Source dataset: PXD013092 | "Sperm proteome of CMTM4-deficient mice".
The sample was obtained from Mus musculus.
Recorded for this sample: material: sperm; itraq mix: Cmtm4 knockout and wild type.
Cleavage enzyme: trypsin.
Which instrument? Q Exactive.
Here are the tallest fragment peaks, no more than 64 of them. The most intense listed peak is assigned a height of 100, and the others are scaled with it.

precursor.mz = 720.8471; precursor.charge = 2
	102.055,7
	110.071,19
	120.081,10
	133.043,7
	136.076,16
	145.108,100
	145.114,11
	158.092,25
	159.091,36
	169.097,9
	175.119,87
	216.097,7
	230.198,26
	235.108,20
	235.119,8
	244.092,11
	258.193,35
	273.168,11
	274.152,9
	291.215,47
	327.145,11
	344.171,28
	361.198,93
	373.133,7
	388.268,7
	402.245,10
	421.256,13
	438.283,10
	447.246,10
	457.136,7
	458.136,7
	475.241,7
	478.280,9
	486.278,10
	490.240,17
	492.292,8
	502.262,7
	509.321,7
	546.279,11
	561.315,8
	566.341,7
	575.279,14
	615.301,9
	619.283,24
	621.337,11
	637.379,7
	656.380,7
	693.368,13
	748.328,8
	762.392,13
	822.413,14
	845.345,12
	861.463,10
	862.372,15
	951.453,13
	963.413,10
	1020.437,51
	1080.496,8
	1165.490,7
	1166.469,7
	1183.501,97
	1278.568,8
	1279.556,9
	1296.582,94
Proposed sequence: [iTRAQ4plex]-LYGTNEEEWR
Est. probability: 0.99
Modified residues: an iTRAQ 4-plex tag on the N-terminus
Precursor error: -0.4 ppm
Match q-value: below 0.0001
Protein: Procathepsin L (Ctsl, P06797)
Location: 39-48
Organism: Mus musculus
Stretches of unproven order: none
Annotated peaks: 175.12 is y1 +R, 361.20 is y2 +W, 490.24 is y3 +E, 619.28 is y4 +E, 748.33 is y5 +E, 862.37 is y6 +N, 963.41 is y7 +T, 1020.44 is y8 +G, 1183.50 is y9 +Y, 258.19 is b1 +[iTRAQ4plex]-L, 421.26 is b2 +Y, 478.28 is b3 +G, 693.37 is b5 +TN, 822.41 is b6 +E, 951.45 is b7 +E, 1080.50 is b8 +E, 158.09 is y1-17, 344.17 is y2-17, 845.35 is y6-17, 1165.49 is y9-18, 1166.47 is y9-17, 561.32 is b4-18, 230.20 is a1, 216.10 is int(TN), 244.09 is int(NE), 373.13 is int(NEE), 102.06 is immonium E, 136.08 is immonium Y, 159.09 is immonium W, 145.11 is cleaved tag